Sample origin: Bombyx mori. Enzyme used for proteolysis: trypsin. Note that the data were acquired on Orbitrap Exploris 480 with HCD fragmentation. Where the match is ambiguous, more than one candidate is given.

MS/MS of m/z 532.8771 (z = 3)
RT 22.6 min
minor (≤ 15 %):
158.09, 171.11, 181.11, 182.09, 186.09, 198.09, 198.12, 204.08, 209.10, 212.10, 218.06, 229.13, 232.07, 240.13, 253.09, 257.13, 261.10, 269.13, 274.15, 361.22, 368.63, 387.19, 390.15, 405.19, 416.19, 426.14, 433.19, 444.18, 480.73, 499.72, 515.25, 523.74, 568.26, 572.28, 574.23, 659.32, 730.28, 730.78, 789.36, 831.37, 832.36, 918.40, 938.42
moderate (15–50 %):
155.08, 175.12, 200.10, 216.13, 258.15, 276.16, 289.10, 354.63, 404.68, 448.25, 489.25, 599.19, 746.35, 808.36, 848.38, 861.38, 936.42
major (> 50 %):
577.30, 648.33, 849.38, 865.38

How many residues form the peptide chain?
13 residues.

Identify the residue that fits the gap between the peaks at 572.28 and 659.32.
Taking the difference yields 87.04, in agreement with serine (S), residue mass 87.03.

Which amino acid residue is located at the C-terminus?
Arginine [R].

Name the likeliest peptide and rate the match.
HAC(cam)DDHDSSYYAR
Assignment confidence: firm
Also possible: none close

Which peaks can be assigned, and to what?
175.12 (y1); 572.28 (y4); 659.32 (y5); 746.35 (y6); 861.38 (y7); 499.72 (y8++); 730.28 (y12++); 209.10 (b2); 599.19 (b5); 368.63 (b6++); 426.14 (b7++); 158.09 (y1-NH3); 229.13 (y2-NH3); 181.11 (a2); 730.78 (y12++ M+1)
Likely co-fragmented peptide: GAAGC(cam)AESSVR [z=2] - 200.10 (b3); 257.13 (b4); 361.22 (y3); 448.25 (y4); 577.30 (y5); 648.33 (y6); 808.36 (y7); 865.38 (y8); 936.42 (y9)